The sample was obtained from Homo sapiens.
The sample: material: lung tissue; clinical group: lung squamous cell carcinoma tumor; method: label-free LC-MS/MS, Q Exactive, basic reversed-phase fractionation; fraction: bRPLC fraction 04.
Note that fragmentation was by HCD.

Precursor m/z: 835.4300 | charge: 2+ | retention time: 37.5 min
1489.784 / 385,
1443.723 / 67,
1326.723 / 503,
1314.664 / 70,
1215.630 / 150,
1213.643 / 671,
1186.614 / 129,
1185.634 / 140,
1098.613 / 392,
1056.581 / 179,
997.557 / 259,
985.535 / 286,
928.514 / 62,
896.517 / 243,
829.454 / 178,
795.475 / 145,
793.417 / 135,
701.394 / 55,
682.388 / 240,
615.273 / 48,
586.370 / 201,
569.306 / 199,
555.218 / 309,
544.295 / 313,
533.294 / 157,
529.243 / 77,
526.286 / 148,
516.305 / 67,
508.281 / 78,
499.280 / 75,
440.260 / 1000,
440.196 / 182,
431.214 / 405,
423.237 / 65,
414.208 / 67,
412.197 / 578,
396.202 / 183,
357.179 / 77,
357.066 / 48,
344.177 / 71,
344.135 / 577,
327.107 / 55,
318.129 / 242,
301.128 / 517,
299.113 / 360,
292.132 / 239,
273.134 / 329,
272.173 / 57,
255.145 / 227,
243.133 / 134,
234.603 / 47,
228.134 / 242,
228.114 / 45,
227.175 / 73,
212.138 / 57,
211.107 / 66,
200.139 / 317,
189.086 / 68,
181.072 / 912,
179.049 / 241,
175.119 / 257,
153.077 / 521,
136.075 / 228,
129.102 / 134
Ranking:
* (+43.01)-HYLDTTTLIEPAPR (prob. 99%)
PTMs: carbamylation on the N-terminus
Molecular formula: C74H116N20O24
Cleavages seen: 12 of 13
Taxon: Homo sapiens
Stretches of unproven order: P11-A12
Ions assigned: 175.12 [y1], 272.17 [y2], 440.26 [y4], 569.31 [y5], 682.39 [y6], 795.48 [y7], 896.52 [y8], 997.56 [y9], 499.28 [y9 2+], 1098.61 [y10], 1213.64 [y11], 1326.72 [y12], 1489.78 [y13], 181.07 [b1], 344.14 [b2], 255.15 [y2-NH3], 423.24 [y4-NH3], 153.08 [a1], 227.18 [int LI], 243.13 [int IE], 318.13 [int DTT], 431.21 [int LDTT], 136.08 [imm Y]